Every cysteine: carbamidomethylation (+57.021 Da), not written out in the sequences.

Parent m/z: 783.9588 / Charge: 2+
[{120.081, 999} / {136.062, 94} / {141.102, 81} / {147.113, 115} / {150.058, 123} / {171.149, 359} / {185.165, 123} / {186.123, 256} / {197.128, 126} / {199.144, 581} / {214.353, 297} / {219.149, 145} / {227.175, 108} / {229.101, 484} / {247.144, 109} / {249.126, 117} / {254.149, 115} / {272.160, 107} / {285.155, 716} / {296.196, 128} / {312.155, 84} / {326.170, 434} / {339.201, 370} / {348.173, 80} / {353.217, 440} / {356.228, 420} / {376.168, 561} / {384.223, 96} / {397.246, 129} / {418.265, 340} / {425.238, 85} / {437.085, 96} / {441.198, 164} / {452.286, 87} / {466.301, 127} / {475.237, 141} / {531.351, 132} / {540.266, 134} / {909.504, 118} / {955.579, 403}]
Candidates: {"LGNVIDPLDVITGIK": 0.85}
Monoisotopic mass: 1565.9029 Da; Share of listed intensity explained: 23%; Cleavages seen: 6 of 14; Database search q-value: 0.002; Protein match: Valine--tRNA ligase, mitochondrial (VAS1, P07806); Species: Saccharomyces cerevisiae; Order not shown by the fragments: L1-N3, I5-D6, P7-V10, T12-I14
Labelled peaks: {"147.113": "y1+", "418.265": "y4+", "531.351": "y5+", "955.579": "y9+", "285.155": "b3+", "384.223": "b4+", "356.228": "a4+"}

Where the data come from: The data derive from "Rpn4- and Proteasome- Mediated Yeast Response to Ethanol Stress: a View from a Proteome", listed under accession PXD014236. Species: Saccharomyces cerevisiae. Conditions of this sample: medium: YPD. The peptides result from digestion with trypsin. The instrument in this experiment was Q Exactive HF.